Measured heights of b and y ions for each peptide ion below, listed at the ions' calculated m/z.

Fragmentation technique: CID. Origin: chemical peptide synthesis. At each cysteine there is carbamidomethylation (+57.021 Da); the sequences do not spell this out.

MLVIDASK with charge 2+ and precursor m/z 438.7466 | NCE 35
632.361 (100.0) [y6]
245.132 (39.0) [b2]
533.293 (29.0) [y5]
344.200 (14.0) [b3]
745.445 (14.0) [y7]
420.209 (6.0) [y4]
305.182 (3.0) [y3]
316.684 (2.0) [y6++]
457.284 (1.0) [b4]
572.311 (1.0) [b5]

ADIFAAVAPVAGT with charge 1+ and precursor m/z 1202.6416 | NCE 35
759.404 (100.0) [b8]
1026.562 (54.0) [b11]
1083.583 (48.0) [b12]
688.366 (35.0) [b7]
515.282 (25.0) [y6]
955.525 (25.0) [b10]
444.245 (16.0) [y5]
589.298 (8.0) [b6]
856.456 (8.0) [b9]
614.351 (4.0) [y7]
685.388 (4.0) [y8]
756.425 (4.0) [y9]
518.261 (3.0) [b5]
903.493 (2.0) [y10]
1016.578 (1.0) [y11]
1131.604 (1.0) [y12]

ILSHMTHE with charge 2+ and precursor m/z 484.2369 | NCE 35
371.153 (100.0) [y6++]
741.298 (95.0) [y6]
427.695 (42.0) [y7++]
410.710 (33.0) [b7++]
227.175 (17.0) [b2]
517.208 (15.0) [y4]
654.266 (14.0) [y5]
327.637 (10.0) [y5++]
386.167 (10.0) [y3]
285.119 (8.0) [y2]
451.266 (7.0) [b4]
854.383 (7.0) [y7]
582.307 (6.0) [b5]
683.354 (5.0) [b6]
820.413 (5.0) [b7]
314.207 (4.0) [b3]
148.060 (2.0) [y1]
226.137 (2.0) [b4++]
342.181 (1.0) [b6++]

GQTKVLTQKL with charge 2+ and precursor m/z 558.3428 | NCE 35
856.489 (100.0) [b8]
627.382 (83.5) [b6]
465.803 (70.6) [y8++]
489.303 (67.0) [y4]
701.456 (58.8) [y6]
602.387 (50.6) [y5]
260.197 (45.9) [y2]
930.598 (44.7) [y8]
514.298 (37.6) [b5]
728.430 (34.1) [b7]
829.551 (30.6) [y7]
492.795 (27.1) [b9++]
186.087 (18.8) [b2]
287.135 (16.5) [b3]
415.230 (12.9) [b4]
388.255 (9.4) [y3]
984.584 (5.9) [b9]